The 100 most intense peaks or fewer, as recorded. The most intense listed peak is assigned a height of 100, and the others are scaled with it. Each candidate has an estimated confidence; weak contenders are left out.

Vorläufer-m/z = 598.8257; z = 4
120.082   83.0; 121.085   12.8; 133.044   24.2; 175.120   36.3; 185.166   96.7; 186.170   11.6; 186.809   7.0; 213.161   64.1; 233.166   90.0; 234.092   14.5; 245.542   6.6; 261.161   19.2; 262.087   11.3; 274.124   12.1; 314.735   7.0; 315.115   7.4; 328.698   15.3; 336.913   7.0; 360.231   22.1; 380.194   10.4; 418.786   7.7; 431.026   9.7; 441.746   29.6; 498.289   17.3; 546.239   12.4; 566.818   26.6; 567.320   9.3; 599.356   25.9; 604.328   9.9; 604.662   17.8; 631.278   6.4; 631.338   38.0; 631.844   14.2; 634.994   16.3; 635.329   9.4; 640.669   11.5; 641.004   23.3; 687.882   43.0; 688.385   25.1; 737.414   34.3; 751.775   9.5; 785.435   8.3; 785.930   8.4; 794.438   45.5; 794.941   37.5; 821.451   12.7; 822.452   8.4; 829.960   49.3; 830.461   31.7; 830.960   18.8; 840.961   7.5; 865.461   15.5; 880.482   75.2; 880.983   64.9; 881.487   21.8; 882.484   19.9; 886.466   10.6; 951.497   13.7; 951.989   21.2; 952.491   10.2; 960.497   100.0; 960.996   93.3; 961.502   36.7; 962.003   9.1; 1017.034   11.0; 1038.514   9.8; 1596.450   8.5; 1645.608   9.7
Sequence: VLFIC(cam)TANVIEHIPEPLRDR - 0.99
Molecular formula: C107H174N30O30S
Calculated mass: 2391.2733 Da
Mass error: +0.2 ppm
Matched intensity: 86%
Bond coverage: 15 of 19
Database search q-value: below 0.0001
From protein: Lon protease homolog, mitochondrial (LOC113493795, A0A7E5VH18)
Location: 637-656
Residues the ladder does not order: V1-L2, P16-D19
What each peak is: 175.120: y1, 328.698: y5²⁺, 785.435: y6, 441.746: y7²⁺, 498.289: y8²⁺, 566.818: y9²⁺, 631.338: y10²⁺, 687.882: y11²⁺, 737.414: y12²⁺, 794.438: y13²⁺, 829.960: y14²⁺, 880.482: y15²⁺, 960.497: y16²⁺, 640.669: y16³⁺, 1017.034: y17²⁺, 213.161: b2, 360.231: b3, 865.461: y7-NH3, 821.451: y14-NH3²⁺, 951.497: y16-H2O²⁺, 951.989: y16-NH3²⁺, 185.166: a2, 233.166: internal LF-CO, 234.092: internal C(cam)T-CO, 261.161: internal LF, 262.087: internal C(cam)T, 274.124: internal IC(cam), 380.194: internal IEH, 120.082: immonium F, 133.044: immonium C(cam), 121.085: immonium F iso1, 186.170: a2 iso1, 567.320: y9²⁺ iso1, 631.844: y10²⁺ iso1, 641.004: y16³⁺ iso1, 688.385: y11²⁺ iso1, 794.941: y13²⁺ iso1, 830.461: y14²⁺ iso1, 830.960: y14²⁺ iso2, 880.983: y15²⁺ iso1, 881.487: y15²⁺ iso2, 952.491: y16-NH3²⁺ iso1, 960.996: y16²⁺ iso1, 961.502: y16²⁺ iso2, 962.003: y16²⁺ iso3

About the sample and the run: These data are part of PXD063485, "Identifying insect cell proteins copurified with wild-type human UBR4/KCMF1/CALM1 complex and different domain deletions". Sample from Trichoplusia ni. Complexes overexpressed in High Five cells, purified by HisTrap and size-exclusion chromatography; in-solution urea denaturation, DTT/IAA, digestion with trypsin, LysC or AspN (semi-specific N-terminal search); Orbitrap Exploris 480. Sample conditions: strain: High Five cells; material: purified recombinant human UBR4/KCMF1/CALM1 complex with copurified insect proteins; extract: HisTrap affinity and size-exclusion purification. Peptides were generated by digestion with trypsin. Instrument: Orbitrap Exploris 480; fragmentation: HCD.